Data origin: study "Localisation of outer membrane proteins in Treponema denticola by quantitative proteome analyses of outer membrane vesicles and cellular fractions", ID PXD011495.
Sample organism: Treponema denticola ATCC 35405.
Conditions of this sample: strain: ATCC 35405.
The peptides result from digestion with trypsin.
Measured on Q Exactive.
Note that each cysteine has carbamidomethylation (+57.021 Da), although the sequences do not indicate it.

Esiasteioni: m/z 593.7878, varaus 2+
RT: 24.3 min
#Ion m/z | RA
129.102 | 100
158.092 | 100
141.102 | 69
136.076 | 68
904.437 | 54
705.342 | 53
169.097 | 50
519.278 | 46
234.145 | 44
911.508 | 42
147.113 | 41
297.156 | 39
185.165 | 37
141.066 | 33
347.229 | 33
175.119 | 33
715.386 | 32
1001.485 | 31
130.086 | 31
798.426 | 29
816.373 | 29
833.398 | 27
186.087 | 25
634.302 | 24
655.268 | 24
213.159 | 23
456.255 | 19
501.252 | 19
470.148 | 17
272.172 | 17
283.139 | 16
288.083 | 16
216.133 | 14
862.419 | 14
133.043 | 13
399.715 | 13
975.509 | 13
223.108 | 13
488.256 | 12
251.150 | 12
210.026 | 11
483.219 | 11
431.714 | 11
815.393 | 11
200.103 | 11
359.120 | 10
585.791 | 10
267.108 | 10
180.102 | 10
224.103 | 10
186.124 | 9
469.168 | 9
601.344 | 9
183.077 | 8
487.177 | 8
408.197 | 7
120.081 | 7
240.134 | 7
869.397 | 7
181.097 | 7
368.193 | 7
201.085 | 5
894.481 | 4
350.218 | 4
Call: NAPAQAN(deam)GDLSK (prob. 99%)
Modified residues: deamidation on N7; Monoisotopic mass: 1185.5626 Da; Intensity explained: 52%; Backbone bonds with an ion: 9 of 11; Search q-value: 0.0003; Protein match: Lipoprotein (TDE_1190, Q73NG3); Measured neutral mass: 1185.561 Da
Fragment assignments: y1 147.113; y2 234.145; y3 347.229; y5 519.278; y6 634.302; y7 705.342; y8 833.398; y9 904.437; y10 1001.485; y10++ 501.252; b2 186.087; b3 283.139; y1-H2O 129.102; y1-NH3 130.086; y2-H2O 216.133; y8-H2O 815.393; y8-NH3 816.373; y8-H2O++ 408.197; a2 158.092; internal APA 240.134; internal N(deam)GD 288.083; internal PAQ 297.156; internal AN(deam)GD 359.120; internal APAQ 368.193; internal PAQAN(deam) 483.219